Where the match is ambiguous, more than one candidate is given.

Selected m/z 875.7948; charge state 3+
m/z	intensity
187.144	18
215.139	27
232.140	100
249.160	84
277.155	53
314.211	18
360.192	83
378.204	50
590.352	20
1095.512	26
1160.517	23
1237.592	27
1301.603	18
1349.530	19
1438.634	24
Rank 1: LYTLVLGSQVLHAAGYGM[Oxidation]GLAFDGR
Reliability: fairly confident, 90%
Precursor error: +7.8 ppm
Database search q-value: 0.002
Neutral mass: 2624.363 Da
Assigned peaks: {"187.144": "int TL-CO", "215.139": "int TL", "232.140": "y2", "249.160": "a2", "277.155": "b2", "360.192": "b3-H2O", "378.204": "b3", "590.352": "b5", "1237.592": "y13-CH4SO", "1301.603": "y13", "1438.634": "y14"}

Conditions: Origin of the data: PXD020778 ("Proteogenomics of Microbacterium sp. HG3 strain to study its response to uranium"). The origin of the sample is Microbacterium sp. Sample conditions: strain: HG3. Protease: trypsin. These spectra were measured on Q Exactive HF.